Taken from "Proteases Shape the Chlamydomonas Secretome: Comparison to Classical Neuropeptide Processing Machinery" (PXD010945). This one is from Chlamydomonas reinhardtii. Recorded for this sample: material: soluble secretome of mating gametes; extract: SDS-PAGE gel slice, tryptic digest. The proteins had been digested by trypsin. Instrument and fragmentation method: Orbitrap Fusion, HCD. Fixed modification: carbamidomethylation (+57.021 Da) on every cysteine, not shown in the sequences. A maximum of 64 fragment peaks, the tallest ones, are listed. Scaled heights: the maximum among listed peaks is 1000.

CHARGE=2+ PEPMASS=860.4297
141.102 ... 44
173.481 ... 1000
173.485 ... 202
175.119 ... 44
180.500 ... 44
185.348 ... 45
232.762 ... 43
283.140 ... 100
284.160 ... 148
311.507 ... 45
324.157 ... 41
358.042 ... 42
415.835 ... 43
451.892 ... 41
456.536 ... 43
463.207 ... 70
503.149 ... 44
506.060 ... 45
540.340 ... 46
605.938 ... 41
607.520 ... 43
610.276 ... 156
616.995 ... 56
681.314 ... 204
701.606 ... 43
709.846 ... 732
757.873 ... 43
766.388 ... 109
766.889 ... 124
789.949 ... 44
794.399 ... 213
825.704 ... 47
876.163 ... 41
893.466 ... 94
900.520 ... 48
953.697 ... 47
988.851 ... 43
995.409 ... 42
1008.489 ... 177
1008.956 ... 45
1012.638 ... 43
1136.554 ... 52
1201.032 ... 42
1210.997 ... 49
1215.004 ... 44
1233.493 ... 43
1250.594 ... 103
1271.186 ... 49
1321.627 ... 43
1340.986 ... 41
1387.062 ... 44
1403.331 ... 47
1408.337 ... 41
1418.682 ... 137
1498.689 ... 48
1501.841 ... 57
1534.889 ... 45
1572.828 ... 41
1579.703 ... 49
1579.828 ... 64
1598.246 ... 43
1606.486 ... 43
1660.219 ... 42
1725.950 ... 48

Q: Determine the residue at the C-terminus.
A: R, arginine.

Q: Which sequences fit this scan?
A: STLPANQDVLAFQCR
Conf.: firm

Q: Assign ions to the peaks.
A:
- y1, 175.119
- int PAN, 283.140
- b3-18, 284.160
- y3, 463.207
- y4, 610.276
- y5, 681.314
- y12^2+, 709.846
- y13-17^2+, 757.873
- y13^2+, 766.388
- y13^2+ isotope, 766.889
- y6, 794.399
- y7, 893.466
- y8, 1008.489
- y9, 1136.554
- y10, 1250.594
- y11, 1321.627
- y12, 1418.682

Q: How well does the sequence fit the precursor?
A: The error is +2.2 ppm relative to the theoretical m/z of 860.4278.

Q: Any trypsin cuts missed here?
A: No missed cleavages.

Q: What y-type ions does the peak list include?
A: y1, y3, y4, y5, y6, y7, y8, y9, y10, y11, y12 and y13.